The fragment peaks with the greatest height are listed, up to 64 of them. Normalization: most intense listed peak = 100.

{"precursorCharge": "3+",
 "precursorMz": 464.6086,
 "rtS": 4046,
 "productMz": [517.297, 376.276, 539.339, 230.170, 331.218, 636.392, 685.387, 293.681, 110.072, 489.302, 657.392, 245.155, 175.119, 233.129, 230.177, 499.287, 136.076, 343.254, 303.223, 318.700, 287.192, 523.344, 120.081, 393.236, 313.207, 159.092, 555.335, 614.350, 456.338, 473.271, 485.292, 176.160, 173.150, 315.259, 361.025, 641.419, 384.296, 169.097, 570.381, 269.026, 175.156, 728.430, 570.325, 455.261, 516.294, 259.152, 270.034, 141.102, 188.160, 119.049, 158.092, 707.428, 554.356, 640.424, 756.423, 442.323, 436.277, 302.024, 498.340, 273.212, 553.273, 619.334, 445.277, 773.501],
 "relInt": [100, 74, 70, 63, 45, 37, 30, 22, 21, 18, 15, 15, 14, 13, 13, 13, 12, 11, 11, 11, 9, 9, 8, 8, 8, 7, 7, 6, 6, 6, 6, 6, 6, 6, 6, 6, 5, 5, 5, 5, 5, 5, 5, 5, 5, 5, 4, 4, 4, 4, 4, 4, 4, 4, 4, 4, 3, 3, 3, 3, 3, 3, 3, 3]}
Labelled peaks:
- 517.30: b2
- 376.28: y1
- 539.34: y2
- 230.17: cleaved tag
- 331.22: b1
- 636.39: y3
- 685.39: b4
- 489.30: a2
- 657.39: a4
- 499.29: b2-H2O
- 136.08: imm(Y)
- 303.22: a1
- 318.70: y3^2
- 159.09: imm(W)
- 614.35: b3
- 169.10: int(PA)
- 728.43: a5
- 141.10: int(PA-CO)
- 707.43: y4
- 756.42: b5
Top hit: [TMT6plex]-TWPAAPYK[TMT6plex] - almost certain
Elemental formula: C62[13C]8H104N12[15N]2O15; Theoretical neutral mass: 1390.8015 Da; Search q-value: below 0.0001; Source protein: Unconventional myosin-Ia (MYO1A, Q9UBC5); Protein positions: 804-811; Taxon: Homo sapiens; Precursor neutral mass: 1390.804 Da; Order taken from the database: none

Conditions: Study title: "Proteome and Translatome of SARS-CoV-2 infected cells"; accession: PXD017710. The material is from Homo sapiens. The sample: run type: fraction series; material: cells; fraction: 7. Proteins were digested with trypsin. Mass spectrometer: Q Exactive HF. Fragmentation method: HCD.